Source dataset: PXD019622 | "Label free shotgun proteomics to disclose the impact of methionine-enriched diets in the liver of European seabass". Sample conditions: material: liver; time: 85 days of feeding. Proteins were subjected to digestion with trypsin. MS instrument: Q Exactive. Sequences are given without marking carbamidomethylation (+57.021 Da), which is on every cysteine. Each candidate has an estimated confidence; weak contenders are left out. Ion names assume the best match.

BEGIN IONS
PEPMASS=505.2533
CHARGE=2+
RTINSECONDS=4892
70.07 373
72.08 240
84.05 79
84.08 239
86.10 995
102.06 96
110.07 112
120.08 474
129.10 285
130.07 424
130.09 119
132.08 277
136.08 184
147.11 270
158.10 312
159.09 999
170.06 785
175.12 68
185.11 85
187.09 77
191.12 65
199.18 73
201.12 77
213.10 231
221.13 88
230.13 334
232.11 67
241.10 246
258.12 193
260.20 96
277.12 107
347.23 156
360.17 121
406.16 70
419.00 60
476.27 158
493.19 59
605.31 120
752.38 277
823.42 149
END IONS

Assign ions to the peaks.
147.11: y1, 260.20: y2, 347.23: y3, 476.27: y4, 605.31: y5, 752.38: y6, 823.42: y7, 258.12: b2, 129.10: y1-H2O, 130.09: y1-NH3, 230.13: a2, 201.12: int(SL), 277.12: int(FE), 406.16: int(FEE), 493.19: int(FEES), 84.05: E-H2O immonium, 84.08: K-NH3 immonium, 86.10: L/I immonium, 102.06: E immonium, 120.08: F immonium, 159.09: W immonium

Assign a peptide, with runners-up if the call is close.
#1 WAFEESLK (confidence 0.99)

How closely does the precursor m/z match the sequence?
Calc. m/z 505.2531, error +0.4 ppm.

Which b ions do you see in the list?
b2.

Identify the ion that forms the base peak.
m/z 159.09 is identified as W immonium, representing the immonium ion of tryptophan.

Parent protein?
Endothelin-converting enzyme 1 (A0A8C4NSI4), residues 458 to 465; it is shared, with other genes numbering 9.